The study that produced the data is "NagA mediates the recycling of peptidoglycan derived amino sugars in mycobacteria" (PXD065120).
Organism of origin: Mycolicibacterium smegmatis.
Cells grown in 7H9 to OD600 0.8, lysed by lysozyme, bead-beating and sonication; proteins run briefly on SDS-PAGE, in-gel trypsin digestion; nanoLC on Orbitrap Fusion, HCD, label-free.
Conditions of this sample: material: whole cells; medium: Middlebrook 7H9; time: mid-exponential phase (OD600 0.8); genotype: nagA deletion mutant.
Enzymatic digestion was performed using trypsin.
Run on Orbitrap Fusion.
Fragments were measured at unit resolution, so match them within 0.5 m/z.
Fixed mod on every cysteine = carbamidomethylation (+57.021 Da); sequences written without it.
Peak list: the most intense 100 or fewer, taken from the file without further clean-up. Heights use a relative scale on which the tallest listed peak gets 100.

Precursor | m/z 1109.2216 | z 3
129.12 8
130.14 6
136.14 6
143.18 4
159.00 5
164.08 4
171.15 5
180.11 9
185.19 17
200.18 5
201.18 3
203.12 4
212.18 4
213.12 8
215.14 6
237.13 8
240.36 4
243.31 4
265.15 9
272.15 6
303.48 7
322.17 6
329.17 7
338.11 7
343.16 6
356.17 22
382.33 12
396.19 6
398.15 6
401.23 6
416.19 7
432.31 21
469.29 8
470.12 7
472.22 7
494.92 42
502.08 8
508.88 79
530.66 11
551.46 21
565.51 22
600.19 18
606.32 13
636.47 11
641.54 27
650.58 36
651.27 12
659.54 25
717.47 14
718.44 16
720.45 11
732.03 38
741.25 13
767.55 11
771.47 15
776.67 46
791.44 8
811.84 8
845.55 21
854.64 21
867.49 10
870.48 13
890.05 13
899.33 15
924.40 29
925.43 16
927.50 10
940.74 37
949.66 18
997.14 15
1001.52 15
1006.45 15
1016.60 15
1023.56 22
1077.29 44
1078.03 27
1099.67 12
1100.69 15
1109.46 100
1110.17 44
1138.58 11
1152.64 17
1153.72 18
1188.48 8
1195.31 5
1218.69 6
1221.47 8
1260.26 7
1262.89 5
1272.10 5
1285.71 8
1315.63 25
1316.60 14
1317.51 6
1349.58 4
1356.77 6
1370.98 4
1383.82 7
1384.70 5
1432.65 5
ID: AQRPGVGVGGHISTYASSATLYEVGFNHFFR
Estimated probability: 99%
PTMs: none; Share of listed intensity explained: 40%; Bonds covered: 18 of 30; Organism: Mycolicibacterium smegmatis; Observed mass: 3324.643 Da; Stretches of unproven order: A1-Q2, P4-H11, S13-T14, S17-A19, F30-R31
Assignments:
508.88 → b11(2+)
776.67 → b16(2+)
732.03 → b15-H2O(2+)
940.74 → b20-H2O(2+)
924.40 → y7
659.54 → b14(2+)
1315.63 → y10
565.51 → b12(2+)
1023.56 → y8
356.17 → b3
854.64 → b18-H2O(2+) or y23(3+)
949.66 → b20(2+)
1152.64 → y9
925.43 → y7 iso1
899.33 → b19(2+)
1006.45 → y8-NH3 or b21(2+)
1016.60 → b11
1316.60 → y10 iso1
741.25 → b15(2+)
890.05 → b19-H2O(2+)
606.32 → y4
767.55 → b16-H2O(2+)
720.45 → y5
867.49 → y6
469.29 → y3
338.11 → b3-H2O
322.17 → y2
136.14 → immonium Y
200.18 → b2
1272.10 → y23-H2O(2+)